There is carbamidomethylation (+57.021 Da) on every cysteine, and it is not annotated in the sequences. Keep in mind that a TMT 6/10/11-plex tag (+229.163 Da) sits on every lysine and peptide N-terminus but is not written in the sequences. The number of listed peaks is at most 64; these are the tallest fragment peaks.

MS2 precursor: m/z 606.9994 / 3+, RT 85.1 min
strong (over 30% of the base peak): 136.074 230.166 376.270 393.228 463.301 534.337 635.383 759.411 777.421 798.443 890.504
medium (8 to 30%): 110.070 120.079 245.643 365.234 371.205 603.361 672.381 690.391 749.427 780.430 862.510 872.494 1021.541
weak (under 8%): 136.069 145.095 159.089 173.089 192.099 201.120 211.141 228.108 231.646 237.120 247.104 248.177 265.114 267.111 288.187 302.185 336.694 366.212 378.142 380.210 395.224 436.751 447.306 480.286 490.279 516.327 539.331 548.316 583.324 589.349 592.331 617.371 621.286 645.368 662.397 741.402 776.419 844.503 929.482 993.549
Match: YPLSSLMYTASK
Estimated confidence: 99%
Modified residues: only the fixed ones | Error: -13.1 ppm | Share of listed intensity explained: 84% | Cleavages seen: 11 of 11 | Organism: Mus musculus | Order not fixed by the main ion series: none
Ions assigned: 777.421 -> b5, 136.074 -> immonium Y, 463.301 -> y2, 759.411 -> b5-H2O, 534.337 -> y3, 890.504 -> b6, 635.383 -> y4, 393.228 -> b1, 230.166 -> whole tag, 376.270 -> y1, 798.443 -> y5, 690.391 -> b4, 1021.541 -> b7, 672.381 -> b4-H2O, 603.361 -> b3, 862.510 -> a6, 749.427 -> a5, 872.494 -> b6-H2O, 365.234 -> a1, 780.430 -> y5-H2O, 145.095 -> internal TA-CO, 247.104 -> internal YT-H2O, 617.371 -> y4-H2O, 662.397 -> a4, 490.279 -> b2, 237.120 -> internal YT-CO, 201.120 -> internal LS, 265.114 -> internal YT, 516.327 -> y3-H2O, 993.549 -> a7, 173.089 -> internal TA, 929.482 -> y6, 211.141 -> internal PL

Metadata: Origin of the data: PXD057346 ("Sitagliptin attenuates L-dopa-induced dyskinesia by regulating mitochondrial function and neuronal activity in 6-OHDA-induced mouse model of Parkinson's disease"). The sample originates from Mus musculus. Enzymatic digestion was performed using trypsin. Note that the data were acquired on Orbitrap Exploris 240 with HCD fragmentation.